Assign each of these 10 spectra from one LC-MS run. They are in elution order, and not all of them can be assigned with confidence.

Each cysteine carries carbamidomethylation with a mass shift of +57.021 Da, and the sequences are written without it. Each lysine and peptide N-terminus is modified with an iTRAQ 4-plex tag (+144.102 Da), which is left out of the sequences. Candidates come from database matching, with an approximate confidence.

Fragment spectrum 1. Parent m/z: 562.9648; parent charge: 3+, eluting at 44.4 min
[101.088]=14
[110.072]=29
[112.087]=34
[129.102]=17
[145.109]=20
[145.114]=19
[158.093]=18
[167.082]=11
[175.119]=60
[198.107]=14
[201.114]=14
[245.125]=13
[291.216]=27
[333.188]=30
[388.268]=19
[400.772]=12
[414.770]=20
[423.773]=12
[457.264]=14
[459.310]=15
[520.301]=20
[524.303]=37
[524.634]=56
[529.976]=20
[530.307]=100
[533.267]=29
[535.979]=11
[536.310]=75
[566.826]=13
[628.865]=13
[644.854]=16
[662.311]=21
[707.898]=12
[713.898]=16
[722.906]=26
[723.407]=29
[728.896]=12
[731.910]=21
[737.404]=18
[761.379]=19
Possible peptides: {"RSS[Phospho]VKVEAEASR": "75%", "RS[Phospho]SVKVEAEASR": "25%"}
What each peak is (best match): 112.087 imm(R-17), 145.109 cleaved tag, 158.093 y(1)-17, 175.119 y(1), 245.125 y(2)-17, 333.188 y(3), 414.770 b(5)-98^2, 457.264 b(3)-98, 530.307 prec-98^3, 533.267 y(5), 566.826 y(9)^2, 628.865 b(9)-98^2, 644.854 y(11)-98^2, 662.311 y(6), 707.898 b(11)-98^2, 761.379 y(7)

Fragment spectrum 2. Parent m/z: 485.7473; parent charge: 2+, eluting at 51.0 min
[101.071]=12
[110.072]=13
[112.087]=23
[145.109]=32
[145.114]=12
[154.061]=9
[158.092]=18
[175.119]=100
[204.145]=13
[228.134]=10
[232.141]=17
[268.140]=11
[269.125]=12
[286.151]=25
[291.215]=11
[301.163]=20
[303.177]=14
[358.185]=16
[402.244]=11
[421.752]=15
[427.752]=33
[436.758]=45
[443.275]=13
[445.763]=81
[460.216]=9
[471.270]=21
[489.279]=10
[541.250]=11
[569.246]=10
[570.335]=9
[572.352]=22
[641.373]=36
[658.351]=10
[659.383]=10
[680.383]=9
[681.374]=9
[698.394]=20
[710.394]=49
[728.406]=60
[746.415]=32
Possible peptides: {"SS[Phospho]GLVQR": "85%", "S[Phospho]SGLVQR": "10%"}
Elemental formula: C34[13C]3H68N12[15N]O15P
Monoisotopic mass: 969.4766 Da
Cleavages seen: 5 of 6
What each peak is (best match): 101.071 imm(Q), 112.087 imm(R-17), 145.109 cleaved tag, 158.092 y(1)-17, 175.119 y(1), 204.145 a(1), 228.134 internal-VQ, 232.141 b(1), 286.151 y(2)-17, 301.163 b(2)-98, 303.177 y(2), 358.185 b(3)-98, 402.244 y(3), 436.758 prec-98^2, 471.270 b(4)-98, 541.250 a(4), 569.246 b(4), 570.335 b(5)-98, 572.352 y(5), 641.373 y(6)-98, 698.394 b(6)-98

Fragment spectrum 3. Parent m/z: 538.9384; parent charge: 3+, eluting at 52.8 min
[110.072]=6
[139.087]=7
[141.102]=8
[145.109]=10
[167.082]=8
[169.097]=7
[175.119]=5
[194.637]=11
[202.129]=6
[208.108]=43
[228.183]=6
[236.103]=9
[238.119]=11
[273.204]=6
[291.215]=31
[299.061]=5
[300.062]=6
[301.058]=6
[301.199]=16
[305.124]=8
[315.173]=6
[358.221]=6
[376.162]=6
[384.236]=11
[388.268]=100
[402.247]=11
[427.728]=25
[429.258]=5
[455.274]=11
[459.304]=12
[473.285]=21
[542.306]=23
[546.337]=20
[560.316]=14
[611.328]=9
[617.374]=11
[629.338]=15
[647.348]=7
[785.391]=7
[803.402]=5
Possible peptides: {"GVTASSSS[Phospho]PASAPK": "80%", "GVTASSS[Phospho]SPASAPK": "15%"}
What each peak is (best match): 141.102 internal-PA-28, 145.109 cleaved tag, 169.097 internal-PA, 194.637 y(2)^2, 202.129 b(1), 273.204 a(2), 291.215 y(1), 301.199 b(2), 384.236 b(3)-18, 388.268 y(2), 402.247 b(3), 455.274 b(4)-18, 459.304 y(3), 473.285 b(4), 542.306 b(5)-18, 546.337 y(4), 560.316 b(5), 617.374 y(5), 629.338 b(6)-18, 647.348 b(6), 803.402 b(8)-98

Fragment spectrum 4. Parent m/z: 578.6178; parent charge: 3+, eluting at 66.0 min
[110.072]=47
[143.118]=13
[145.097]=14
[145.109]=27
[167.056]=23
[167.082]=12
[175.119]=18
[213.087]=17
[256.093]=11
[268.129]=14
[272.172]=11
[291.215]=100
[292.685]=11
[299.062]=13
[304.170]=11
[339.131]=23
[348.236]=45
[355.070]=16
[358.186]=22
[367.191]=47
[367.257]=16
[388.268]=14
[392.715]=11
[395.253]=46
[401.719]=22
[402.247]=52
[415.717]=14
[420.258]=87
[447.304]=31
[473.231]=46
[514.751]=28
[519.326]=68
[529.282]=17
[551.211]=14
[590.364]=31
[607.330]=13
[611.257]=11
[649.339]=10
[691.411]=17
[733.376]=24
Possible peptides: {"LHPDGS[Phospho]PDTAVEK": "99%"}
Elemental formula: C66[13C]6H117N18[15N]2O27P
Monoisotopic mass: 1732.8277 Da
Cleavages seen: 7 of 12
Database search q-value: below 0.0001
What each peak is: 110.072 imm(H), 145.109 cleaved tag, 213.087 internal-PD, 291.215 y(1), 304.170 b(4)^2, 367.191 b(6)-98^2, 367.257 a(2), 395.253 b(2), 402.247 y(2)-18, 415.717 b(7)-98^2, 420.258 y(2), 473.231 b(8)-98^2, 519.326 y(3), 590.364 y(4), 607.330 b(4), 691.411 y(5), 733.376 b(6)-98

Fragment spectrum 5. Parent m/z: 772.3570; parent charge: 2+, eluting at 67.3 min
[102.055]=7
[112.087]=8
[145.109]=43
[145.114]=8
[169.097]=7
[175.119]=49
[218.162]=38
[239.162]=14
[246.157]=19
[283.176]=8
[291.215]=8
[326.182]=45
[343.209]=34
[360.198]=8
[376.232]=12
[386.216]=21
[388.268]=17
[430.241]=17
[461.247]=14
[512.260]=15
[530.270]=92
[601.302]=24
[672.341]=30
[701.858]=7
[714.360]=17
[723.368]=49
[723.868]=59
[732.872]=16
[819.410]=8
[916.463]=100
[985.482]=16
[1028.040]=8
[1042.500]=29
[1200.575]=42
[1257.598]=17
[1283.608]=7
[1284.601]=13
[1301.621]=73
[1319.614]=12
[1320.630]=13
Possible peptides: {"TGTGS[Phospho]PFAGNSPAR": "99%"}
Elemental formula: C59[13C]3H99N19[15N]O24P
Monoisotopic mass: 1542.6950 Da
Cleavages seen: 9 of 13
What each peak is: 112.087 imm(R-17), 145.109 cleaved tag, 169.097 internal-PA, 175.119 y(1), 218.162 a(1), 246.157 b(1), 326.182 y(3)-17, 343.209 y(3), 376.232 a(3), 386.216 b(3)-18, 430.241 y(4), 461.247 b(4), 530.270 b(5)-98, 601.302 y(6), 672.341 y(7), 723.368 prec-98^2, 723.868 prec-98^2 M+1, 819.410 y(8), 916.463 y(9), 985.482 y(10)-98, 1042.500 y(11)-98, 1200.575 b(12)-98

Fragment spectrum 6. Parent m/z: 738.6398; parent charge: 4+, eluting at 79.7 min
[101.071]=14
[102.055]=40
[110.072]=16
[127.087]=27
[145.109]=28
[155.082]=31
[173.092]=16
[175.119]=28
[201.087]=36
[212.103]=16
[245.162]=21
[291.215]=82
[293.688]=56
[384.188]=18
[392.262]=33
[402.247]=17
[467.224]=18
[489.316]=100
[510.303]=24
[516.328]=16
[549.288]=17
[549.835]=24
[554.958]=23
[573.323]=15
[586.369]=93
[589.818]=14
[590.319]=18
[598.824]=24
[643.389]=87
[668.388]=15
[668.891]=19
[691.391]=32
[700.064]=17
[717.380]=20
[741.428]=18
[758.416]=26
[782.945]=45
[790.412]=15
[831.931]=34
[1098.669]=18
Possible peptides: {"KRSLQS[Phospho]QPGTQTLAEAEDGPPTK": "60%", "KRS[Phospho]LQSQPGTQTLAEAEDGPPTK": "30%"}
What each peak is (best match): 101.071 imm(Q), 102.055 imm(E), 127.087 internal-PG-28, 145.109 cleaved tag, 155.082 internal-PG, 173.092 internal-AE-28, 201.087 internal-AE, 245.162 y(3)^2, 291.215 y(1), 293.688 y(4)^2, 384.188 internal-QPGT, 392.262 y(2), 489.316 y(3), 549.835 b(7)-98^2, 586.369 y(4), 589.818 b(7)-18^2, 590.319 b(7)-18^2 M+1, 598.824 b(7)^2, 643.389 y(5), 717.380 b(10)-18^2, 741.428 b(11)-98^2, 758.416 y(6), 790.412 b(11)^2, 831.931 b(12)-18^2, 1098.669 b(7)-98

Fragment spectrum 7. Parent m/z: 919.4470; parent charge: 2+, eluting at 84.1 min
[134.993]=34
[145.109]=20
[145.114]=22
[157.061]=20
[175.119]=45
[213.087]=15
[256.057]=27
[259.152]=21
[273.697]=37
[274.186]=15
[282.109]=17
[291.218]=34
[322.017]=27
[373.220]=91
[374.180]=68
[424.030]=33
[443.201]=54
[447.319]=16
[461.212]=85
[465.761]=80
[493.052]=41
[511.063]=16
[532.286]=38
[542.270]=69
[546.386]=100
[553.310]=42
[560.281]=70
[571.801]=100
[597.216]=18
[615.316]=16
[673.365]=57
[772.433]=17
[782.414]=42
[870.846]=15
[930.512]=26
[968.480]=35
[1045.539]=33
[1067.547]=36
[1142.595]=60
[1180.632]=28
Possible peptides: {"NDSVIVADQTPT[Phospho]PTR": "90%", "NDSVIVADQT[Phospho]PTPTR": "5%"}
Elemental formula: C71[13C]3H125N21[15N]O30P
Monoisotopic mass: 1836.8741 Da
Cleavages seen: 8 of 14
What each peak is (best match): 145.109 cleaved tag, 175.119 y(1), 259.152 b(1), 373.220 y(3), 374.180 b(2), 443.201 b(3)-18, 461.212 b(3), 532.286 a(4), 542.270 b(4)-18, 553.310 y(5)-98, 560.281 b(4), 673.365 b(5), 772.433 b(6), 782.414 y(7)-98, 968.480 y(9)-98, 1067.547 y(10)-98, 1180.632 y(11)-98

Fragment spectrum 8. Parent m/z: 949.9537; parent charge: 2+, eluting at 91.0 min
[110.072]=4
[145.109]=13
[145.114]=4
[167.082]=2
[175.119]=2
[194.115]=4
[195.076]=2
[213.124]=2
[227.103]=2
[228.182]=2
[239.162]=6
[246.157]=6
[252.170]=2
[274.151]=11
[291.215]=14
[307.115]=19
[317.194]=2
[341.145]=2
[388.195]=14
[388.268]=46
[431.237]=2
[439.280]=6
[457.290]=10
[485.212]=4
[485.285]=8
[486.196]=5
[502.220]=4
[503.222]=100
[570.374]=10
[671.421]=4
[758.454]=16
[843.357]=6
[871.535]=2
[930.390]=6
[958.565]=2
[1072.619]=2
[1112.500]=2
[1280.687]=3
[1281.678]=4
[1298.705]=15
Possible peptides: {"ENDPENSLSTLS[Phospho]PK": "99%"}
Elemental formula: C71[13C]6H128N19[15N]2O32P
Monoisotopic mass: 1897.8914 Da
Cleavages seen: 7 of 13
What each peak is: 145.109 cleaved tag, 227.103 internal-PE, 246.157 a(1), 274.151 b(1), 291.215 y(1), 341.145 internal-PEN, 388.195 b(2), 388.268 y(2), 457.290 y(3)-98, 485.212 b(3)-18, 486.196 b(3)-17, 503.222 b(3), 570.374 y(4)-98, 671.421 y(5)-98, 758.454 y(6)-98, 843.357 b(6), 871.535 y(7)-98, 930.390 b(7), 958.565 y(8)-98, 1072.619 y(9)-98, 1112.500 b(9)-18, 1298.705 y(11)-98

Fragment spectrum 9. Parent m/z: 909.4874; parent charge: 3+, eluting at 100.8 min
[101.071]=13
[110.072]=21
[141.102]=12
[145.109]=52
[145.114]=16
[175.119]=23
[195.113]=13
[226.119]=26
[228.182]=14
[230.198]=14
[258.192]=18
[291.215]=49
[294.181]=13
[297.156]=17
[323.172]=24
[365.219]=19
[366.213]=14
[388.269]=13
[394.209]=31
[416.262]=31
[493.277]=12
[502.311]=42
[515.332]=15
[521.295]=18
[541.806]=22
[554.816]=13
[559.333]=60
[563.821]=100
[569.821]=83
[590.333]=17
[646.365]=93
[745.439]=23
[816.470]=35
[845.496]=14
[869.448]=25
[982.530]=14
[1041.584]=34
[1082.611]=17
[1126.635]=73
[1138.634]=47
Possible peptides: {"LSAVSSRPTT[Phospho]PPVAPPQAVSGPNK": "80%", "LSAVSSRPT[Phospho]TPPVAPPQAVSGPNK": "15%"}
What each peak is (best match): 101.071 imm(Q), 145.109 cleaved tag, 195.113 internal-PP, 226.119 internal-PQ, 230.198 a(1), 258.192 b(1), 291.215 y(1), 294.181 internal-PPV, 297.156 internal-PQA, 323.172 internal-PPQ, 365.219 internal-PPVA, 388.269 a(3), 394.209 internal-APPQ, 416.262 b(3), 493.277 internal-PPQAV, 502.311 y(3), 515.332 b(4), 521.295 y(9)^2, 559.333 y(4), 563.821 b(10)-98^2, 569.821 y(10)^2, 590.333 internal-PVAPPQ, 646.365 y(5), 745.439 y(6), 816.470 y(7), 845.496 b(7), 1041.584 y(9), 1126.635 b(10)-98, 1138.634 y(10)

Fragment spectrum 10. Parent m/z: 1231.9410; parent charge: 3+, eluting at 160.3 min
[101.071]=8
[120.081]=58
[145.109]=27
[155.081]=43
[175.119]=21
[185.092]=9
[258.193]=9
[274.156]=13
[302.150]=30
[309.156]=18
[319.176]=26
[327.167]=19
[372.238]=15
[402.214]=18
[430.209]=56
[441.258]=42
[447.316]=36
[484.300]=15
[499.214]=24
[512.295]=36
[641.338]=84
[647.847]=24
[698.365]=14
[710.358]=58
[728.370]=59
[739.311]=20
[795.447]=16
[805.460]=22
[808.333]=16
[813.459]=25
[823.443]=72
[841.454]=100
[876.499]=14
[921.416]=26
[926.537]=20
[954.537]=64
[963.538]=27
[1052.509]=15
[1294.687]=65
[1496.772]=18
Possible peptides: {"LGGS[Phospho]AESLIPGFQPTQGDAFTTPSFSAGTAEKR": "99%"}
Elemental formula: C154[13C]6H250N41[15N]2O55P
Monoisotopic mass: 3692.7967 Da
Cleavages seen: 12 of 32
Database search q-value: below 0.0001
What each peak is: 101.071 imm(Q), 120.081 imm(F), 145.109 cleaved tag, 155.081 internal-PG, 175.119 y(1), 185.092 internal-PS, 258.193 b(1), 302.150 internal-PGF, 309.156 internal-QPT-18, 327.167 internal-QPT, 372.238 b(3), 430.209 internal-PGFQ, 441.258 b(4)-98, 447.316 y(2), 499.214 internal-PTQGD, 512.295 b(5)-98, 641.338 b(6)-98, 647.847 y(11)^2, 698.365 y(12)^2, 728.370 b(7)-98, 739.311 b(6), 805.460 y(6), 808.333 b(7)-18, 841.454 b(8)-98, 876.499 y(7), 921.416 b(8)-18, 954.537 b(9)-98, 963.538 y(8), 1052.509 b(9), 1294.687 y(11), 1496.772 y(13)

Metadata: Taxonomy: Mus musculus. The sample: material: primary astrocytes; extract: singly phosphorylated peptides; fraction: 2. Digestion: trypsin. Spectra were acquired on Q Exactive.